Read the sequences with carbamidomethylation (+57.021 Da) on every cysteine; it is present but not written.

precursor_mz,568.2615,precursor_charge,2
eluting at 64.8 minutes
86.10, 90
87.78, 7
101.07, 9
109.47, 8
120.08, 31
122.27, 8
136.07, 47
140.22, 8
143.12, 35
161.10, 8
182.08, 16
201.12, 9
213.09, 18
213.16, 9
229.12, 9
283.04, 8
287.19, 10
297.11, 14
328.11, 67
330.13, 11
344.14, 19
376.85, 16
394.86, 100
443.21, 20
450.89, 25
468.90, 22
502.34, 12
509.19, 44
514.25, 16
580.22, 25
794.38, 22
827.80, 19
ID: IDDVIAPDDY
Confidence: firm
Other contenders: none
Modifications: none; Measured neutral mass: 1134.508 Da; Order taken from the database: I1-D2, P7-D8
Matched peaks:
mz,ion
86.10,L/I immonium
328.11,PDD internal
136.07,Y immonium
509.19,y4+
580.22,y5+
443.21,b4+
344.14,b3+
182.08,y1+
297.11,y2+
330.13,DDV internal
201.12,a2+
229.12,b2+

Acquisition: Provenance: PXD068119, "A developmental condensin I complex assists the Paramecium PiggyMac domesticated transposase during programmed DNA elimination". Species: Paramecium tetraurelia. The proteins underwent trypsin digestion. MS instrument: timsTOF Pro 2.